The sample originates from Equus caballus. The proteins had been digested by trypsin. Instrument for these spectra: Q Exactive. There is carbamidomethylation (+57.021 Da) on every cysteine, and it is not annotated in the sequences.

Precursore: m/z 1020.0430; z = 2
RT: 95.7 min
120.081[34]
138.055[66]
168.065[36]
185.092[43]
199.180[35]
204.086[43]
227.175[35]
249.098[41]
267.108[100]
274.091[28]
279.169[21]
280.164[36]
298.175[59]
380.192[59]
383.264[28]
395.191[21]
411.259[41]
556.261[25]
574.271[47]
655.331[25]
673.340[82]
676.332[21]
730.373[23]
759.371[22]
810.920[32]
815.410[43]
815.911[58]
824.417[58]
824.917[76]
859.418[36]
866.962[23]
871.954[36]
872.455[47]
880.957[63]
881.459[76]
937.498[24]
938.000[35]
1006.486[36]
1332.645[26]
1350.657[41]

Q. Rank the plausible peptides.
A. EHIGHVWFTKDPSIILF (prob. 0.99)

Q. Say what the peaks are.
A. 267.11 b2, 673.34 b6, 824.92 b14²⁺ 13C, 881.46 b15²⁺ 13C, 880.96 b15²⁺, 380.19 b3, 298.18 internal PSI, 824.42 b14²⁺, 815.91 b14-H2O²⁺ 13C, 574.27 b5, 872.46 b15-H2O²⁺ 13C, 185.09 internal PS, 815.41 b14-H2O²⁺, 411.26 internal PSII, 249.10 b2-H2O, 1350.66 b11, 1006.49 b8, 859.42 b7, 871.95 b15-H2O²⁺, 280.16 internal PSI-H2O, 938.00 b16²⁺ 13C, 227.18 internal II, 199.18 internal II-CO, 120.08 imm F, 1332.65 b11-H2O, 556.26 b5-H2O, 655.33 b6-H2O, 937.50 b16²⁺, 279.17 y2